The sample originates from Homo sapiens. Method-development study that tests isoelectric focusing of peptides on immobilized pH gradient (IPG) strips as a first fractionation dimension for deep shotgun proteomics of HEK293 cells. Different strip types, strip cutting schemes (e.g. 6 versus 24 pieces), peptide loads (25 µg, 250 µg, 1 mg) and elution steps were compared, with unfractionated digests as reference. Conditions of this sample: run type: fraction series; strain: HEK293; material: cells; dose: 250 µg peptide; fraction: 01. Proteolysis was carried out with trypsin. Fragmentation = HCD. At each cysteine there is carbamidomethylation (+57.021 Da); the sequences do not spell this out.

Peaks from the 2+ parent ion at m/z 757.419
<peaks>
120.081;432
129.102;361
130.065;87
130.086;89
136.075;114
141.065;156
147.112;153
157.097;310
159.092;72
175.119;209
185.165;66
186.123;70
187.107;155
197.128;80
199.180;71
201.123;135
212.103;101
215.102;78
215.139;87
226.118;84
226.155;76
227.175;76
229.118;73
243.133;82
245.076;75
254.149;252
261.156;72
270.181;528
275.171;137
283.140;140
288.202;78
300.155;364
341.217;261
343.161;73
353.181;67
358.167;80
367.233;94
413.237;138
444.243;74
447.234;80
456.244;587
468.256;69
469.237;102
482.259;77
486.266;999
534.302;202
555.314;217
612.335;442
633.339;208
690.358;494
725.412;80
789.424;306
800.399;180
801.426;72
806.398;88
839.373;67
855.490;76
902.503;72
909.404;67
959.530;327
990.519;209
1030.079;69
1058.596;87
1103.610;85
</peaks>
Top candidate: (carb)-LIADVGLVGFPNAGK (near certain)
Share of listed intensity explained: 66% | Protein: GTP-binding protein 10 (GTPBP10, A4D1E9) | Position in protein: 147-161 | Protein's organism: Homo sapiens | Measured neutral mass: 1512.823 Da | Residues whose order the peaks leave open: P11-N12, A13-G14
Fragment ions:
imm F 120.081
a_1 129.102
y_1-17 130.086
y_1 147.112
b_1 157.097
y_2-18 186.123
y_2-17 187.107
internal PN 212.103
internal DV 215.102
b_2 270.181
y_3 275.171
internal PNA 283.140
internal IAD 300.155
b_3 341.217
internal ADVG 343.161
b_4 456.244
y_5-17 469.237
y_5 486.266
b_5 555.314
b_6 612.335
y_6 633.339
y_7 690.358
b_7 725.412
y_8 789.424
y_9 902.503
y_10 959.530
y_11 1058.596